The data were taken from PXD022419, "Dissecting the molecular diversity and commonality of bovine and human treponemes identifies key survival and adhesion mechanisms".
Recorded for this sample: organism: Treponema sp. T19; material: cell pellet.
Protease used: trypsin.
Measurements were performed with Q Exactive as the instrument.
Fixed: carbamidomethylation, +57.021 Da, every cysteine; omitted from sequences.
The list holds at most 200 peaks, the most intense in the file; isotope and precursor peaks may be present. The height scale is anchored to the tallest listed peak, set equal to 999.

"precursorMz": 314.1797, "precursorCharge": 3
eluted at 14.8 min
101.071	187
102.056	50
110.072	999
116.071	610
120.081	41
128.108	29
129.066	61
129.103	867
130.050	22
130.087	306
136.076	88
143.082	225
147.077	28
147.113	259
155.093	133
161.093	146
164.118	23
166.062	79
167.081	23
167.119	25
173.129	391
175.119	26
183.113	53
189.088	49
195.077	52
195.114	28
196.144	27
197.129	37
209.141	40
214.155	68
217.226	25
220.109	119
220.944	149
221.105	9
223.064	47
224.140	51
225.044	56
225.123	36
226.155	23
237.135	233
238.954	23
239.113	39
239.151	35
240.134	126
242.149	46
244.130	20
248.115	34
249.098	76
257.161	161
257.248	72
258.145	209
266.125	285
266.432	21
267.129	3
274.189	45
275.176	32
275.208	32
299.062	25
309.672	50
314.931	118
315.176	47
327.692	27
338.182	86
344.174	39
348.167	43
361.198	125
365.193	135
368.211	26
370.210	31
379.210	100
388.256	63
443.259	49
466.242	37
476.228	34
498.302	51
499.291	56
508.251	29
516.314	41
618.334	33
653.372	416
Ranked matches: {"STVHQLQK": "high, 99%"}
Mods: none | Formula: C40H69N13O13 | Matched intensity: 49% | Cleavages seen: 5 of 7 | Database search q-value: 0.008 | Protein match: Pseudouridine synthase (HMPREF9195_00989, A0AA87TF69) | Location: 238-245 | Order not fixed by the main ion series: S1-T2, L6-Q7
Fragment matches: 147.113 y(1), 388.256 y(3), 516.314 y(4), 653.372 y(5), 189.088 b(2), 129.103 y(1)-H2O, 130.087 y(1)-NH3, 257.161 y(2)-H2O, 258.145 y(2)-NH3, 498.302 y(4)-H2O, 499.291 y(4)-NH3, 368.211 y(6)-NH3++, 161.093 a(2), 338.182 internal TVH, 365.193 internal VHQ, 370.210 internal QLQ, 379.210 internal HQL, 466.242 internal TVHQ, 101.071 Q immonium, 110.072 H immonium